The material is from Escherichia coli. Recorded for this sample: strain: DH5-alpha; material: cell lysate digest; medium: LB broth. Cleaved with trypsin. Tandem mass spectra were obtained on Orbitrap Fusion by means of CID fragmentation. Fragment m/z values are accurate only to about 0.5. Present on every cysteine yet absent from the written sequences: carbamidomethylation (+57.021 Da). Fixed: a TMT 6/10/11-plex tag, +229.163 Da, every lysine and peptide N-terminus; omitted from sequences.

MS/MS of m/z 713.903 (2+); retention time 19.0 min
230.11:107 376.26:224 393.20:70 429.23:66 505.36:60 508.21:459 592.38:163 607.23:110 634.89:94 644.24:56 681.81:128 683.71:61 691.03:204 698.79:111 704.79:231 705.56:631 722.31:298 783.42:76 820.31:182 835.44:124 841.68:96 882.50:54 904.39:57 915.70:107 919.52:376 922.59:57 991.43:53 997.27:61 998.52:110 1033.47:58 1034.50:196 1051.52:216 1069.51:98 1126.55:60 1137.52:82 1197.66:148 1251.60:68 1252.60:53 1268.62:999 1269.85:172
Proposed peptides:
  YDVDLSEK - near certain, 99%
Mods: only the fixed ones; Chemical formula: C58[13C]8H105N11[15N]2O21; Theoretical neutral mass: 1425.7757 Da; Intensity explained: 44%; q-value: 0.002; Organism: Escherichia coli; Neutral mass: 1425.791 Da; Specificity: one end was not made by the enzyme; Residues the ladder does not order: none
Assigned peaks:
230.11 107 ?
376.26 224 y(1)
393.20 70 b(1)
429.23 66 ?
505.36 60 y(2)
508.21 459 b(2)
592.38 163 y(3)
607.23 110 b(3)
634.89 94 ?
644.24 56 ?
681.81 128 ?
683.71 61 ?
691.03 204 ?
698.79 111 ?
704.79 231 precursor-H2O++
705.56 631 ?
722.31 298 b(4)
783.42 76 ?
820.31 182 y(5)
835.44 124 b(5)
841.68 96 ?
882.50 54 ?
904.39 57 b(6)-H2O
915.70 107 ?
919.52 376 y(6)
922.59 57 b(6)
991.43 53 ?
997.27 61 ?
998.52 110 ?
1033.47 58 b(7)-H2O
1034.50 196 y(7)
1051.52 216 b(7)
1069.51 98 ?
1126.55 60 ?
1137.52 82 ?
1197.66 148 ?
1251.60 68 ?
1252.60 53 ?
1268.62 999 ?
1269.85 172 ?